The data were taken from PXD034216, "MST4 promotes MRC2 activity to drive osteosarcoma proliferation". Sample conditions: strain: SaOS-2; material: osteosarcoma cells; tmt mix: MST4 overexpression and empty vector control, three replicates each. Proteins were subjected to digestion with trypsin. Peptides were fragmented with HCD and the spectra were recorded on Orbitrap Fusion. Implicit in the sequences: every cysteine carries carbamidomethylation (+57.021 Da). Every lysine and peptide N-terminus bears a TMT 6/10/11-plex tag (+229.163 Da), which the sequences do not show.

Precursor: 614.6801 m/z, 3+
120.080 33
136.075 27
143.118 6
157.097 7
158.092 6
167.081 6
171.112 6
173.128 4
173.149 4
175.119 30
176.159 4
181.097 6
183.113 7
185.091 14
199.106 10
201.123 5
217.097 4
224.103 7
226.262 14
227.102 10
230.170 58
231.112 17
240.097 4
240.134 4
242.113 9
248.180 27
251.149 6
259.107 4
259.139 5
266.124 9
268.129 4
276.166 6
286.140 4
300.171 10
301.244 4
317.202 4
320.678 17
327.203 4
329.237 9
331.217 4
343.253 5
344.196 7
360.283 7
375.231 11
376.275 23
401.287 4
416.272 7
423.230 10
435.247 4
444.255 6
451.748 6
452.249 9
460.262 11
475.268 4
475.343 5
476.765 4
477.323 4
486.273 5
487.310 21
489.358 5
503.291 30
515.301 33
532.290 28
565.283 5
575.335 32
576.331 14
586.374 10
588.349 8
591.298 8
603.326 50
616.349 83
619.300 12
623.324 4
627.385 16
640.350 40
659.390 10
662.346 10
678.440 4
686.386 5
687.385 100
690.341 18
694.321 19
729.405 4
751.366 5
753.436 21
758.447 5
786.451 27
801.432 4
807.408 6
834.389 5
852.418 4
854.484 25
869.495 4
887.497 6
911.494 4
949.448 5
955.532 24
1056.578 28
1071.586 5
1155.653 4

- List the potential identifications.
  VSAEAVTTTLHQVTR, almost certain, 99%

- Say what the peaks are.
  687.385 (b5), 616.349 (b4), 230.170 (tag ion), 640.350 (y5), 175.119 (y1), 503.291 (y4), 1056.578 (y9), 786.451 (b6), 854.484 (y7), 955.532 (y8), 753.436 (y6), 487.310 (b3), 320.678 (y5^2+), 375.231 (y3), 659.390 (a5), 329.237 (b1), 266.124 (internal HQ), 416.272 (b2), 183.113 (internal VT-H2O), 276.166 (y2), 171.112 (internal AV), 251.149 (internal LH), 887.497 (b7), 143.118 (internal AV-CO), 158.092 (y1-NH3), 1071.586 (b9-H2O), 486.273 (y4-NH3), 201.123 (internal VT), 259.139 (y2-NH3), 623.324 (y5-NH3), 1155.653 (y10), 173.128 (internal VT-CO), 301.244 (a1), 869.495 (b7-H2O)

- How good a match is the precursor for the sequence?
  The calculated m/z equals 614.6809; accordingly, the error equals -1.4 ppm.

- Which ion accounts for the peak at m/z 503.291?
  Peak at m/z 503.291, assigned y4: the last 4 residues (QVTR), charge 1+.